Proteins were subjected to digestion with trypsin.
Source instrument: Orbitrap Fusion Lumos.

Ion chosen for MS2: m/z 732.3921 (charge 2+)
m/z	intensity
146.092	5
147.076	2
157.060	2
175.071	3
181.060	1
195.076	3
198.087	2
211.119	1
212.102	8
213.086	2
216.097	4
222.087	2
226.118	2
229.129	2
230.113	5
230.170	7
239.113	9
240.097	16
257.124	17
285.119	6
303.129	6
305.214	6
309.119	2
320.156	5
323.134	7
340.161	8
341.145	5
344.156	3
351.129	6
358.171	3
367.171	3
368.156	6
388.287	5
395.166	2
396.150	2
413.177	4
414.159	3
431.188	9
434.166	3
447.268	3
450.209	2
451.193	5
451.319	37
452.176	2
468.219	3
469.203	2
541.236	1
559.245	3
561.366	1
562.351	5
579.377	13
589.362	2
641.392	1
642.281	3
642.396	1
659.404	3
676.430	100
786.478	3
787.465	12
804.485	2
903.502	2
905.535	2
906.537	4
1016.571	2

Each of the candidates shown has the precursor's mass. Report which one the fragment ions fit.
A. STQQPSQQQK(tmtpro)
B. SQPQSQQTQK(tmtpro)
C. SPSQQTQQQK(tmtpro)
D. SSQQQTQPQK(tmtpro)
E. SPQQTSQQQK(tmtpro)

The answer is SSQQQTQPQK(tmtpro), option D. b and y ions matched: 2 for A, 3 for B, 2 for C, 9 for D and 2 for E.

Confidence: very high
Annotation:
147.076,a2
157.060,b2-H2O
175.071,b2
198.087,internal SQ-H2O
212.102,internal QT-H2O
216.097,internal SQ
226.118,internal QP
229.129,internal QQ-CO
230.113,internal QT
257.124,internal QQ
285.119,b3-H2O
303.129,b3
305.214,tag ion
340.161,internal QQT-H2O
344.156,internal SQQ
358.171,internal QQT
413.177,b4-H2O
414.159,b4-NH3
431.188,b4
451.319,y1
541.236,b5-H2O
559.245,b5
561.366,y2-H2O
562.351,y2-NH3
579.377,y2
642.281,b6-H2O
659.404,y3-NH3
676.430,y3
786.478,y4-H2O
787.465,y4-NH3
804.485,y4
905.535,y5
1016.571,y6-NH3